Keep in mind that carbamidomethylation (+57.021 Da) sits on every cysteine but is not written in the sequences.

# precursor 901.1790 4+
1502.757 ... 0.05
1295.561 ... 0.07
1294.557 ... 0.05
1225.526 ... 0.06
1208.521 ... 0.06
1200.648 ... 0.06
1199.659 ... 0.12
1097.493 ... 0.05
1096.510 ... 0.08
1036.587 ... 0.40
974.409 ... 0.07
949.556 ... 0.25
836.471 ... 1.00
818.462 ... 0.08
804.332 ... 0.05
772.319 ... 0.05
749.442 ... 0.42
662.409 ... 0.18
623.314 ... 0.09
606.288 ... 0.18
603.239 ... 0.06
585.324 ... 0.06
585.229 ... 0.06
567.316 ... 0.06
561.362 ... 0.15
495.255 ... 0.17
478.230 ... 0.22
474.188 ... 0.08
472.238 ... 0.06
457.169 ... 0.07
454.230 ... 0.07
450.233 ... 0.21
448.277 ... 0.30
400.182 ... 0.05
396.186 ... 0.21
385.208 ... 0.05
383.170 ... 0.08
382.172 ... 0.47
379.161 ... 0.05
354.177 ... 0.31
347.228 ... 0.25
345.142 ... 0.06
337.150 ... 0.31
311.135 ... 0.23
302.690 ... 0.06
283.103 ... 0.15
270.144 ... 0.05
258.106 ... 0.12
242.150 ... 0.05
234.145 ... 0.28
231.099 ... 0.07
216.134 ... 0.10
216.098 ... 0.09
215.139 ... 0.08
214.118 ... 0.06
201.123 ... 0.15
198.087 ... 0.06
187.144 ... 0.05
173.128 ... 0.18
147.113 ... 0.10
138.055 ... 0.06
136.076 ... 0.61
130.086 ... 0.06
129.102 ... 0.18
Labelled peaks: [(147.113, "y1 +K"), (234.145, "y2 +S"), (347.228, "y3 +L"), (448.277, "y4 +T"), (561.362, "y5 +L"), (662.409, "y6 +T"), (749.442, "y7 +S"), (836.471, "y8 +S"), (949.556, "y9 +L"), (1036.587, "y10 +S"), (1199.659, "y11 +Y"), (1502.757, "y14 +DST"), (311.135, "b3 +VD[Dehydrated]N"), (382.172, "b4 +A"), (495.255, "b5 +L"), (623.314, "b6 +Q"), (1096.510, "b11"), (129.102, "y1-H2O"), (130.086, "y1-NH3"), (216.134, "y2-H2O"), (818.462, "y8-H2O"), (478.230, "b5-NH3"), (606.288, "b6-NH3"), (1208.521, "b12-NH3"), (1294.557, "b13-H2O"), (1295.561, "b13-NH3"), (354.177, "a4"), (173.128, "int(VT-CO)"), (187.144, "int(TL-CO)"), (198.087, "int(QS-H2O)"), (201.123, "int(VT)"), (215.139, "int(TL)"), (216.098, "int(QS)"), (231.099, "int(TE)"), (242.150, "int(LQ)"), (258.106, "int(QE)"), (283.103, "int(D[Dehydrated]NA)"), (345.142, "int(SQE)"), (396.186, "int(D[Dehydrated]NAL)"), (136.076, "imm Y")]
Leading candidate: VD[Dehydrated]NALQSGNSQESVTEQDSKDSTYSLSSTLTLSK
How sure: fairly confident, 85%
Could also be: something unlisted [doubtful, 15%]
Mods: dehydration on D2
Formula: C148H241N41O63
Theoretical neutral mass: 3600.6915 Da
Explained intensity: 81%
Cleavages seen: 17 of 33
Measured neutral mass: 3600.687 Da
Residues the ladder does not order: V1-N3, S7-Q11, E12-K20, D21-T23

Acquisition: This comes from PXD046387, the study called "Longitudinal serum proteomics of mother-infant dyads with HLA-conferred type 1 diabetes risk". Biological source: Homo sapiens. Sample conditions: material: serum; clinical group: HLA-conferred type 1 diabetes risk; time: time of delivery. The digesting enzyme was trypsin. Tandem mass spectra were obtained on Q Exactive HF by means of HCD fragmentation.